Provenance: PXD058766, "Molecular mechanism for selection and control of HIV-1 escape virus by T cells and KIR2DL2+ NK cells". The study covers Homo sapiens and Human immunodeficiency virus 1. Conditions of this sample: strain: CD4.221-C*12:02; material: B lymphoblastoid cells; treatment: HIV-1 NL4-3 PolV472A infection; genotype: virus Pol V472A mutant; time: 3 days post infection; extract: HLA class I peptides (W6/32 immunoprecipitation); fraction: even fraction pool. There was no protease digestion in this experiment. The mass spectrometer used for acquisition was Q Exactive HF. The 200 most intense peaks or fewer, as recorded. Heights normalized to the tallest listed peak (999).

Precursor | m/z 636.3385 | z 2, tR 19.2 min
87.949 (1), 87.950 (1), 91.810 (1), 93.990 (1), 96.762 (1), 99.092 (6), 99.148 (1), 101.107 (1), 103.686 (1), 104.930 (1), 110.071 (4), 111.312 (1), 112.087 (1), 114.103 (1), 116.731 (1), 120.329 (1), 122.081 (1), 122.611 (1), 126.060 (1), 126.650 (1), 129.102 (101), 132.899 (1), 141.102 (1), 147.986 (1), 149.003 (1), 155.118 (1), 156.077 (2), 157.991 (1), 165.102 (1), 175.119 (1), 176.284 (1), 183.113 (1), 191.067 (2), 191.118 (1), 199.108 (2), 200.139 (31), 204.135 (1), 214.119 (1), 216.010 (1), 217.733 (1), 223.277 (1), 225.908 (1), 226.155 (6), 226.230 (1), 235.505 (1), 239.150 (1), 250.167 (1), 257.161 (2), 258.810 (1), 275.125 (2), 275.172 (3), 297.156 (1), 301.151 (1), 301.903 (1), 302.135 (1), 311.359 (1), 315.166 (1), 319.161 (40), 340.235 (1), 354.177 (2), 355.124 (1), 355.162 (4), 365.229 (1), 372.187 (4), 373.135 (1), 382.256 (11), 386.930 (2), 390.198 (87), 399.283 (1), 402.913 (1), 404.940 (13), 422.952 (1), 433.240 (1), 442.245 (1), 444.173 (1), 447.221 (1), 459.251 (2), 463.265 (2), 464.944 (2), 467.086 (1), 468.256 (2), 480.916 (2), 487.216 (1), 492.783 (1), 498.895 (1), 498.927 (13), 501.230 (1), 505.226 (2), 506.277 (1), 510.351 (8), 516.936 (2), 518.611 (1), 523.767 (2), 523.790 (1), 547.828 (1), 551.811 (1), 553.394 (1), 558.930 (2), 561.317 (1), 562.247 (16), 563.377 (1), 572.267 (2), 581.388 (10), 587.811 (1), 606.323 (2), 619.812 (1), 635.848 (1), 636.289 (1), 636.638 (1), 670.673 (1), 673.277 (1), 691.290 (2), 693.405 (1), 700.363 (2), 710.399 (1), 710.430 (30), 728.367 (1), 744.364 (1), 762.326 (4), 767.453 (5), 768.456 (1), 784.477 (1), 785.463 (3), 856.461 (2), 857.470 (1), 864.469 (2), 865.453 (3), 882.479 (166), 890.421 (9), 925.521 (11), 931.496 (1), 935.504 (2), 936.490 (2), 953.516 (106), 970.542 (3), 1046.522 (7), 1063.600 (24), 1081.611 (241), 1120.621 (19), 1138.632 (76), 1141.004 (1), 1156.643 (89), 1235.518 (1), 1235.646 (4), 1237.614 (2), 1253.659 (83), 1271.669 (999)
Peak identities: y(2) = 191.067, y(3) = 319.161, y(4) = 390.198, y(5) = 505.226, y(6) = 562.247, y(7) = 691.290, y(8) = 762.326, y(9) = 890.421, y(10) = 1046.522, y(10)^2+ = 523.767, y(11)^2+ = 587.811, b(2) = 226.155, b(3) = 382.256, b(4) = 510.351, b(5) = 581.388, b(6) = 710.430, b(7) = 767.453, b(8) = 882.479, b(9) = 953.516, b(10) = 1081.611, b(11) = 1138.632, y(3)-18 = 301.151, y(3)-17 = 302.135, y(4)-18 = 372.187, y(5)-18 = 487.216, y(7)-18 = 673.277, b(3)-17 = 365.229, b(5)-18 = 563.377, b(6)-17 = 693.405, b(8)-18 = 864.469, b(8)-17 = 865.453, b(9)-18 = 935.504, b(9)-17 = 936.490, b(9)-18^2+ = 468.256, b(10)-18 = 1063.600, b(11)-18 = 1120.621, a(5) = 553.394, a(9) = 925.521, parent = 1271.669, int. AKG = 257.161, int. DAK = 315.166, int. AEGD = 373.135, Imm-K = 101.107, Imm-R-17 = 112.087, b(7) iso1 = 768.456
Call: PKRKAEGDAKGD
Probability correct: 0.99
Calculated monoisotopic mass: 1270.6630 Da; Protein: Non-histone chromosomal protein HMG-17 (HMGN2, P05204); Protein's organism: Homo sapiens; Neutral mass: 1270.662 Da; Residues the ladder does not order: none